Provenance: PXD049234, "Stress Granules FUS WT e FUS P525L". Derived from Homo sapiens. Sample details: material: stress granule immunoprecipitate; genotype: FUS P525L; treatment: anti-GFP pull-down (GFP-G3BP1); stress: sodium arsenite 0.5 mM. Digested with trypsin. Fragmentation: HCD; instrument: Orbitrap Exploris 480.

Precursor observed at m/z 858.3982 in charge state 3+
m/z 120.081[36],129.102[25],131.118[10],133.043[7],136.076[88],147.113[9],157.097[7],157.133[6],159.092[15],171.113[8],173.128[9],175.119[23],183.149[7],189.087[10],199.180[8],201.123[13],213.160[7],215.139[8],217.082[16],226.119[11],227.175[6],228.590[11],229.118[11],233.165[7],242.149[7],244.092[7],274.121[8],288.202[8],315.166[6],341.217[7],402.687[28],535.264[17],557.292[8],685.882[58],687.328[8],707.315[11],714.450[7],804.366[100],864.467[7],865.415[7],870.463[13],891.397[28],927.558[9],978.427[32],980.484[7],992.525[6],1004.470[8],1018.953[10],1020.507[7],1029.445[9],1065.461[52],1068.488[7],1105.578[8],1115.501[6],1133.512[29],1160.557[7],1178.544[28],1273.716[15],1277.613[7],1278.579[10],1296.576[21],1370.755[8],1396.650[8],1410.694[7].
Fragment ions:
175.119	y1
288.202	y2
535.264	y4
707.315	y6
804.366	y7
402.687	y7 2+
891.397	y8
978.427	y9
1065.461	y10
1178.544	y11
1277.613	y12
217.082	b2
687.328	b8
1004.470	b11
1133.512	b12
1296.576	b13
1115.501	b12-H2O
189.087	a2
129.102	internal GV-CO
157.097	internal GV
171.113	internal GL
173.128	internal LS-CO
201.123	internal LS
213.160	internal VL
229.118	internal VE
274.121	internal C[Carbamidomethyl]L
315.166	internal SGGL
133.043	C(cam) immonium
136.076	Y immonium
Interpretation: SESGGLGVSMVEYVLSSSPGDSC[Carbamidomethyl]LR [very strong]
Chemical formula: C106H173N29O41S2 | Calculated monoisotopic mass: 2572.1785 Da | Explained intensity: 62% | Bonds covered: 14 of 24 | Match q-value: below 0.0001 | Species: Homo sapiens | Neutral mass: 2572.173 Da